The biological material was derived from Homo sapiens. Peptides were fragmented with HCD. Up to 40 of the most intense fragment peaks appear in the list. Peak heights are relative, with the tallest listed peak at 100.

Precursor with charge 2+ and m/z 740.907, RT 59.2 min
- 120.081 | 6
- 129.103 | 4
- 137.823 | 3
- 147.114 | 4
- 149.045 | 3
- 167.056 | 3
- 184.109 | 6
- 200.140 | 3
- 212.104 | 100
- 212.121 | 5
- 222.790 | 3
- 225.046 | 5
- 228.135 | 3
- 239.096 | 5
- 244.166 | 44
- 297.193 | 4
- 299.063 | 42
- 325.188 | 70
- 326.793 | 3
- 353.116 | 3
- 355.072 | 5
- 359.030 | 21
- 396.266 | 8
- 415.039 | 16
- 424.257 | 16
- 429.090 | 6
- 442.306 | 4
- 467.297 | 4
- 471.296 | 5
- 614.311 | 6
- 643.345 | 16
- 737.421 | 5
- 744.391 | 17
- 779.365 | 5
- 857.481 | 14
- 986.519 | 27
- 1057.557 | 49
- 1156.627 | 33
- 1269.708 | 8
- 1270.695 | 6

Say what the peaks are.
y1 +K: 147.11
y2 +P: 244.17
y4 +NI: 471.30
y6 +GD: 643.35
y7 +T: 744.39
y8 +L: 857.48
y9 +E: 986.52
y10 +A: 1057.56
y11 +V: 1156.63
y12 +I: 1269.71
b2 +PN: 212.10
b3 +I: 325.19
b4 +V: 424.26
b7 +AEL: 737.42
y1-H2O: 129.10
a2: 184.11
a3: 297.19
NI-CO internal: 200.14
NI internal: 228.14

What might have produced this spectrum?
1. PNIVAELTGDNIPK [0.99]